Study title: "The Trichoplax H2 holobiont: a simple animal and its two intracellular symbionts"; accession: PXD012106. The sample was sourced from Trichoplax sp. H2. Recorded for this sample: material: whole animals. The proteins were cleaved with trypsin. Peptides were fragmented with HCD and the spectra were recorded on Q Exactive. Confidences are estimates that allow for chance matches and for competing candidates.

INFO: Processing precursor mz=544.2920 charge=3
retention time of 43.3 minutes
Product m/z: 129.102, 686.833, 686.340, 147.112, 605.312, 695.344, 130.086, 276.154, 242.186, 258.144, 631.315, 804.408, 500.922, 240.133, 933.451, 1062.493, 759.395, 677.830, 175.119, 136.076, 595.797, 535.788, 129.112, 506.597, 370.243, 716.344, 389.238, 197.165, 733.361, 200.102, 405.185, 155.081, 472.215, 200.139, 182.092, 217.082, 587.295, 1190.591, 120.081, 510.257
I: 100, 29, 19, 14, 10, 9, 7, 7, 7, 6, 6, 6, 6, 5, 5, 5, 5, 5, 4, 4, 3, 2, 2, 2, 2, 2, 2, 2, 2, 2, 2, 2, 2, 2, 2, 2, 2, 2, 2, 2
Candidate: LKQAKEEAQSEIEK
Match confidence: confident, 99%
Not ruled out: n/a
PTMs: none | Calculated mass: 1629.8574 Da | Precursor mass error: -2.0 ppm | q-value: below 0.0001 | Protein match: V-type proton ATPase subunit G (TRIADDRAFT_63629, B3RND3) | Position in protein: 33-46 | Precursor neutral mass: 1629.854 Da
Identified fragments: 129.102 (y1-H2O+), 686.833 (y12-NH3++), 686.340 (y12-H2O++), 147.112 (y1+), 605.312 (y5+), 695.344 (y12++), 130.086 (y1-NH3+), 276.154 (y2+), 242.186 (b2+), 258.144 (y2-H2O+), 631.315 (y11++), 804.408 (y7+), 933.451 (y8+), 1062.493 (y9+), 759.395 (y13++), 595.797 (y10++), 506.597 (y13+++), 370.243 (b3+), 716.344 (y6-NH3+), 389.238 (y3+), 200.102 (QA internal), 200.139 (AK internal), 217.082 (SE internal), 1190.591 (y10+)